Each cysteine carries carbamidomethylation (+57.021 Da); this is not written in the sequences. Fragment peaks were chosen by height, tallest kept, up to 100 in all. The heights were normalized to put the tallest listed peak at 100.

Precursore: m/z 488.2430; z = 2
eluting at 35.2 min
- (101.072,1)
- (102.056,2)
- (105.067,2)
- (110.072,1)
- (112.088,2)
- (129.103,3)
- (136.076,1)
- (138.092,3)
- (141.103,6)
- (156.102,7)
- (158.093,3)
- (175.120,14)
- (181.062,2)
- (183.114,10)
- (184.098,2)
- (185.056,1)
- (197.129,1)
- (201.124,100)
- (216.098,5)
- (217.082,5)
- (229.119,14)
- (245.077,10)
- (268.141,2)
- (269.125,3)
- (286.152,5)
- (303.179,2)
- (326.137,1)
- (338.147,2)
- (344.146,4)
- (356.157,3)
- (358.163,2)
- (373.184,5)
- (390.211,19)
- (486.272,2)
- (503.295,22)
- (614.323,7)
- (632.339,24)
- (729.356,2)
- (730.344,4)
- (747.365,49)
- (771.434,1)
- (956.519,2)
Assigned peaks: 175.120 -> y1 +R, 303.179 -> y2 +Q, 390.211 -> y3 +S, 503.295 -> y4 +L, 632.339 -> y5 +E, 747.365 -> y6 +D, 229.119 -> b2 +DL, 344.146 -> b3 +D, 158.093 -> y1-NH3, 286.152 -> y2-NH3, 373.184 -> y3-NH3, 486.272 -> y4-NH3, 614.323 -> y5-H2O, 729.356 -> y6-H2O, 730.344 -> y6-NH3, 326.137 -> b3-H2O, 201.124 -> a2, 216.098 -> internal SQ, 217.082 -> internal DE-CO, 245.077 -> internal DE, 358.163 -> internal LDE, 101.072 -> immonium Q, 102.056 -> immonium E, 112.088 -> immonium R-NH3
Likeliest peptide: DLDELSQR
P(correct): 0.99
Modified residues: none
Chemical formula: C39H66N12O17
Precursor mass error: +4.7 ppm
Intensity explained: 85%
From protein: NAD nucleotidase (nadN, A0AAE6ISJ6)
Residues: 373-380
Precursor neutral mass: 974.471 Da

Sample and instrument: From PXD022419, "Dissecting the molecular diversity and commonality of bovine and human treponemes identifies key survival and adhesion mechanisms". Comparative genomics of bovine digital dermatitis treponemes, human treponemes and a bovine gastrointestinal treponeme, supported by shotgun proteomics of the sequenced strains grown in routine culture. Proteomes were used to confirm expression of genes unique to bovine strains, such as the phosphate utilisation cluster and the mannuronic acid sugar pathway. Recorded for this sample: material: cell pellet. Cleavage enzyme: trypsin. Instrument used: Q Exactive.